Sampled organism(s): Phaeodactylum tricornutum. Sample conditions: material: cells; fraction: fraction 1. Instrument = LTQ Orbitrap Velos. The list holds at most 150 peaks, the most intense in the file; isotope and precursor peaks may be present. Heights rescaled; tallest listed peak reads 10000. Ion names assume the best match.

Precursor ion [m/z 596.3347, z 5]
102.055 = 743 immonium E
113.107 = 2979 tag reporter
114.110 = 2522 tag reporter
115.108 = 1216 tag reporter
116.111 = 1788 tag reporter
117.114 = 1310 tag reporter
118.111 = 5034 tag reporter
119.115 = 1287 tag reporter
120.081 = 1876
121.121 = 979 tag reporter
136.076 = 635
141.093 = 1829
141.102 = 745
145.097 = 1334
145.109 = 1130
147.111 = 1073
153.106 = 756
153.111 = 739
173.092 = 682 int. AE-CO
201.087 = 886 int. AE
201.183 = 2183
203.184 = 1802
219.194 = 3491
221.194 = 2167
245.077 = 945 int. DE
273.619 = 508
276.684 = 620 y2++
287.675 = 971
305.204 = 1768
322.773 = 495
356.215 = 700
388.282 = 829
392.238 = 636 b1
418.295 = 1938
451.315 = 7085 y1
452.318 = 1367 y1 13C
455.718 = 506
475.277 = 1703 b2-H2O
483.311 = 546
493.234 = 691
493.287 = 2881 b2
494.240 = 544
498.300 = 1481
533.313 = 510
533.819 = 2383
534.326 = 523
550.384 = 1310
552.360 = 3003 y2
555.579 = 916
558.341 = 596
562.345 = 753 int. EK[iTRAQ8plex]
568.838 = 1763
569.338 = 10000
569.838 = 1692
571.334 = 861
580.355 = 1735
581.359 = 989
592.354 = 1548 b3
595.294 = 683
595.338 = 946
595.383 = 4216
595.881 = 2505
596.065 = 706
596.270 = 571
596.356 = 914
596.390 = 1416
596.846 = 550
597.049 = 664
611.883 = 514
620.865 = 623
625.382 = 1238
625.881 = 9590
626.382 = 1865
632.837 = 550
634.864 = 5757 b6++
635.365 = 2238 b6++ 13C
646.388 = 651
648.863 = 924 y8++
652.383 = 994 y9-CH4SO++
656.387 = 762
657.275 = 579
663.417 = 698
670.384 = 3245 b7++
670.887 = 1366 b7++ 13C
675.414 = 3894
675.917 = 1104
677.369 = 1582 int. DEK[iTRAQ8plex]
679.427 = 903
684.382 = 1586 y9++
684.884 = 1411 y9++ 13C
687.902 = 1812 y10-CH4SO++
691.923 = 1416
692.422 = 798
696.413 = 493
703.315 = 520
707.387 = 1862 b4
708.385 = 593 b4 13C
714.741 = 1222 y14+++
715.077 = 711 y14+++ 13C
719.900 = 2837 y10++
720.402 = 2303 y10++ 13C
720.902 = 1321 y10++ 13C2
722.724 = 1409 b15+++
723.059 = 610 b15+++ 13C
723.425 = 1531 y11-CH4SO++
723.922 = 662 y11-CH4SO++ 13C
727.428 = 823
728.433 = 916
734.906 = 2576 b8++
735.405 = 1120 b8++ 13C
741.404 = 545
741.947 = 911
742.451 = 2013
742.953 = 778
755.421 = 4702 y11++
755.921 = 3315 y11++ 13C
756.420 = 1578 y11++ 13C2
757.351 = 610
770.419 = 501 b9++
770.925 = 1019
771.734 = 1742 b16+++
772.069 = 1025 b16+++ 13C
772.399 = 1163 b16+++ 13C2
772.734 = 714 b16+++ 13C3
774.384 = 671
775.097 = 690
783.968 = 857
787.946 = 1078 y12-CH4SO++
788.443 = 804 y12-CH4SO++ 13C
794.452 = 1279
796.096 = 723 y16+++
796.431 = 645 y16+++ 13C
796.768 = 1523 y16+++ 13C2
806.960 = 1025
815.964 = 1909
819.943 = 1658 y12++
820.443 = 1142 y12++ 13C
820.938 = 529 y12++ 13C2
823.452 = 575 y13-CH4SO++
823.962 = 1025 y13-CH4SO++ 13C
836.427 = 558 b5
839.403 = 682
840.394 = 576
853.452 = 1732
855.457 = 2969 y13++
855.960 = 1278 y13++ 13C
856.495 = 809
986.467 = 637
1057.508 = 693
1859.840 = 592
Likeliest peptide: [iTRAQ8plex]-STVDEK[iTRAQ8plex]AEAAAAREQM[Oxidation]ITK[iTRAQ8plex]
Conf.: very high, 99%
PTMs: an iTRAQ 8-plex tag on the N-terminus, an iTRAQ 8-plex tag on K6, oxidation on M16 and an iTRAQ 8-plex tag on K19
Chemical formula: C105[13C]21H217N34[15N]3O42S
Mass error: +1.8 ppm
Share of listed intensity explained: 49%
Residues the ladder does not order: A12-Q15